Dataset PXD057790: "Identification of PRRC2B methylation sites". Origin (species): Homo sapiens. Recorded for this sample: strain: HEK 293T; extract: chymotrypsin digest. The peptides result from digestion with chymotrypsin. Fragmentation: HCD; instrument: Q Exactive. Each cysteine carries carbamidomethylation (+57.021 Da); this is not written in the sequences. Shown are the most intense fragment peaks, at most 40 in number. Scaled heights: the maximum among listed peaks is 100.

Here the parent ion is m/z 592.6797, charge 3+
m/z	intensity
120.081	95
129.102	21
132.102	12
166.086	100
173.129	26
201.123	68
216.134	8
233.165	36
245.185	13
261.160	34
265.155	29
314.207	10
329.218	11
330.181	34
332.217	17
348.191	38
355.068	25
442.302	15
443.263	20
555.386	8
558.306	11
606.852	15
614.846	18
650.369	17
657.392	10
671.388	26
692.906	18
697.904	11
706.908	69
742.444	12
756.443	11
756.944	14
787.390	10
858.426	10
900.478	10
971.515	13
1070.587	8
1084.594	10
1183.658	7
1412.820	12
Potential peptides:
#1 ISKIISSDRDLLAVVF (0.99)
Molecular formula: C81H138N20O24
Precursor error: -1.1 ppm
Taxon: Homo sapiens
Annotation: {"166.086": "y1", "120.081": "F immonium", "706.908": "b13++", "201.123": "b2", "265.155": "y2", "173.129": "a2", "671.388": "b12++", "614.846": "b11++", "442.302": "b4", "756.944": "b14++ 13C", "1412.820": "b13", "756.443": "b14++", "558.306": "b10++", "697.904": "b13-H2O++", "329.218": "b3", "314.207": "internal IIS", "555.386": "b5", "216.134": "internal SK"}